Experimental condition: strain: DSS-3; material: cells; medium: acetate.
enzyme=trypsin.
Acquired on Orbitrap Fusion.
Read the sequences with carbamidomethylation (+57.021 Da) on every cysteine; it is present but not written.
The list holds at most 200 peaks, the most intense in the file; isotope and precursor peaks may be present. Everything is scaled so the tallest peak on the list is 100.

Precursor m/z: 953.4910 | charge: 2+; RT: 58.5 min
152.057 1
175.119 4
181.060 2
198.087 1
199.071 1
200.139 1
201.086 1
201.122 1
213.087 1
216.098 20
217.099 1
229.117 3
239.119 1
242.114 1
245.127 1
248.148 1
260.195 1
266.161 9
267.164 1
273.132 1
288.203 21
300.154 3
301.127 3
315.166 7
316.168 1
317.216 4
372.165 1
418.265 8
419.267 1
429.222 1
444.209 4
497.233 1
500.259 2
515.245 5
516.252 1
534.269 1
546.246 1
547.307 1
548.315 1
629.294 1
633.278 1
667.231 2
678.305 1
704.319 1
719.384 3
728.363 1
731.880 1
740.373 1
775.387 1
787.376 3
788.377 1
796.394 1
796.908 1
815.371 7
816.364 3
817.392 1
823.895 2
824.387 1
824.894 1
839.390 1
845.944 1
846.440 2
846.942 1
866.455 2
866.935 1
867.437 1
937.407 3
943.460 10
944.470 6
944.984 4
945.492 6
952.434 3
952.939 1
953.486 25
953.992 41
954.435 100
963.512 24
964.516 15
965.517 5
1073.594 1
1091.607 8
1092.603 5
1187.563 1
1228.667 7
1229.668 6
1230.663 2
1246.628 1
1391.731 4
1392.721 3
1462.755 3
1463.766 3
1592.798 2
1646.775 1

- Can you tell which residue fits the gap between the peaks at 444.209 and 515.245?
  The residue matching the gap of 71.036 is alanine (A), residue mass 71.037.

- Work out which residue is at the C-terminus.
  Lysine (K).

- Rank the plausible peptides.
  {"SQVEAYHKPFTAETGIK": "99%"}

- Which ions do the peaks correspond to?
  198.087 -> b2-H2O, 199.071 -> b2-NH3, 201.086 -> internal-EA, 201.122 -> internal-VE-CO, 216.098 -> b2, 217.099 -> b2 isotope, 229.117 -> internal-VE, 245.127 -> internal-PF, 260.195 -> y2, 266.161 -> internal-HK, 267.164 -> internal-HK isotope, 273.132 -> internal-YH-CO, 300.154 -> internal-VEA, 301.127 -> internal-YH, 315.166 -> b3, 316.168 -> b3 isotope, 317.216 -> y3, 372.165 -> internal-AYH, 418.265 -> y4, 419.267 -> y4 isotope, 429.222 -> internal-YHK, 444.209 -> b4, 497.233 -> b5-H2O, 500.259 -> internal-AYHK, 515.245 -> b5, 516.252 -> b5 isotope, 547.307 -> y5, 678.305 -> b6, 719.384 -> y7, 731.880 -> y13++, 787.376 -> a7, 788.377 -> a7 isotope, 796.394 -> y14++, 815.371 -> b7, 823.895 -> b15++, 845.944 -> y15++, 846.440 -> y15++ isotope, 846.942 -> y15++ 2nd isotope, 866.455 -> y8, 943.460 -> b8, 944.470 -> b8 isotope, 944.984 -> parent-NH3++, 945.492 -> y9-H2O, 953.486 -> parent++, 953.992 -> parent++ isotope, 963.512 -> y9, 964.516 -> y9 isotope, 965.517 -> y9 2nd isotope, 1073.594 -> y10-H2O, 1091.607 -> y10, 1092.603 -> y10 isotope, 1187.563 -> b10, 1228.667 -> y11, 1229.668 -> y11 isotope, 1230.663 -> y11 2nd isotope, 1391.731 -> y12, 1462.755 -> y13, 1463.766 -> y13 isotope, 1646.775 -> b15